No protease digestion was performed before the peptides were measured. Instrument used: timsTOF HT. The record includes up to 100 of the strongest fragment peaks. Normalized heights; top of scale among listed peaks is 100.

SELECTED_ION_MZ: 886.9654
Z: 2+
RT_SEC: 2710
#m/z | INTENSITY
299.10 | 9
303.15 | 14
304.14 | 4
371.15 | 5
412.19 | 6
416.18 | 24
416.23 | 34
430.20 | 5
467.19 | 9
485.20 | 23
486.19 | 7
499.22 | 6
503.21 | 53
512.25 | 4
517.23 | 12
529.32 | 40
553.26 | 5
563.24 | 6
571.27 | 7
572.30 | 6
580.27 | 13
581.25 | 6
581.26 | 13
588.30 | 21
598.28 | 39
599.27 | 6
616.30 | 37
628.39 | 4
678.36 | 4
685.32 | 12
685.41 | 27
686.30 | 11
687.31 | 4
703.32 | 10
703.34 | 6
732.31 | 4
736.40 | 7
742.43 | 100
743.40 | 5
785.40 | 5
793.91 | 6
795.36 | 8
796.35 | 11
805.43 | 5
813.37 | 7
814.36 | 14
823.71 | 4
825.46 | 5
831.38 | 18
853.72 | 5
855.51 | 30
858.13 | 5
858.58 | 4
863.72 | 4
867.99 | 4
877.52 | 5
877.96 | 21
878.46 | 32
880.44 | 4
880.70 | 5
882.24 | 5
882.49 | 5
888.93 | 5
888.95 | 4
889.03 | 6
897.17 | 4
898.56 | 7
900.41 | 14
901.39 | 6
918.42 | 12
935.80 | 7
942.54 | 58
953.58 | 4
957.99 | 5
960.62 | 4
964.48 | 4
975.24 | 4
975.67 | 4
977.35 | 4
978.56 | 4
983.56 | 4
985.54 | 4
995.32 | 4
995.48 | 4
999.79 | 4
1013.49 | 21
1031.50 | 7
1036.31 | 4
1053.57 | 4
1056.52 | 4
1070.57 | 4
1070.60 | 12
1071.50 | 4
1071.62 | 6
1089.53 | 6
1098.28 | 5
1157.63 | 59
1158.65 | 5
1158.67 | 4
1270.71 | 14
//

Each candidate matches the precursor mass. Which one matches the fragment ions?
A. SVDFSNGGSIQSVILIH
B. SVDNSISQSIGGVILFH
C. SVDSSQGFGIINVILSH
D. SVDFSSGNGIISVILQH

B; SVDNSISQSIGGVILFH.

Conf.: 99%
Identified fragments: y2 at 303.15, y3 at 416.23, y4 at 529.32, y5 at 628.39, y6 at 685.41, y7 at 742.43, y8 at 855.51, y9 at 942.54, y10 at 1070.60, y11 at 1157.63, y12 at 1270.71, y14 2+ at 736.40, y15 2+ at 793.91, b4 at 416.18, b5 at 503.21, b6 at 616.30, b7 at 703.32, b8 at 831.38, b9 at 918.42, b10 at 1031.50, y10-NH3 at 1053.57, y15-NH3 2+ at 785.40, b5-H2O at 485.20, b5-NH3 at 486.19, b6-H2O at 598.28, b6-NH3 at 599.27, b7-H2O at 685.32, b7-NH3 at 686.30, b8-H2O at 813.37, b8-NH3 at 814.36, b9-H2O at 900.41, b9-NH3 at 901.39, b10-H2O at 1013.49, b11-NH3 at 1071.50, a6 at 588.30, p-H2O 2+ at 877.96, p-NH3 2+ at 878.46, int DNSI at 430.20